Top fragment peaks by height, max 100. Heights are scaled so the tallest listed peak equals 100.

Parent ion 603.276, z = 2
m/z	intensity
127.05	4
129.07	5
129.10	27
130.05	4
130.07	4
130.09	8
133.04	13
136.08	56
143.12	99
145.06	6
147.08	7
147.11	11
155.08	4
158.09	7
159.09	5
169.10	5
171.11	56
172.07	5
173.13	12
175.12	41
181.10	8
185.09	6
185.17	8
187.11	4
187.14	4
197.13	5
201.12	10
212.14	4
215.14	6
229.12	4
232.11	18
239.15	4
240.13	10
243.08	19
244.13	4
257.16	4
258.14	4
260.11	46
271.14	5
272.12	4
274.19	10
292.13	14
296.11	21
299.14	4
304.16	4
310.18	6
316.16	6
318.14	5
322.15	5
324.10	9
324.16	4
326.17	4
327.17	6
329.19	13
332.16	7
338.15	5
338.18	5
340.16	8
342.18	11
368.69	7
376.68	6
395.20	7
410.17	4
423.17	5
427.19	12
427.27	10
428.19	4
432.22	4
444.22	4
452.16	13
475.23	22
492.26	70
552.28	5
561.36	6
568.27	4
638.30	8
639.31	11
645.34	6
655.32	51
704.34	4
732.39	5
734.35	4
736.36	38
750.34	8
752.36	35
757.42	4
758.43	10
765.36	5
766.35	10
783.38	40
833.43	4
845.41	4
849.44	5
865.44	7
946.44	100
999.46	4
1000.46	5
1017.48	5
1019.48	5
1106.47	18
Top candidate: VC(cam)YQYPGYR
How sure: 99%
Theoretical neutral mass: 1204.5335 Da; Intensity explained: 42%; Backbone bonds with an ion: 8 of 8; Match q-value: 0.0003; Taxon: Homo sapiens; Observed mass: 1204.537 Da; Cleavage: one end was not made by the enzyme
Fragment ions:
y7: 946.44
y4: 492.26
immonium Y: 136.08
y5: 655.32
b2: 260.11
y1: 175.12
y6: 783.38
y4-NH3: 475.23
y8: 1106.47
a2: 232.11
immonium C(cam): 133.04
internal C(cam)YQ: 452.16
y6-NH3: 766.35
y5-NH3: 638.30
y3: 395.20
y1-NH3: 158.09
b3: 423.17
internal YPG: 318.14
y2: 338.18

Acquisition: The sample was taken from Homo sapiens. The study quantifies dehydroalanine and dehydrobutyrine modifications on human lens proteins as a function of donor age and age-related nuclear cataract. Lenses from donors of different age groups, with or without cataract, were dissected into regions and fractionated by solubility before label-free proteomics. Digested with trypsin. The instrument was Q Exactive, and the fragmentation method was HCD.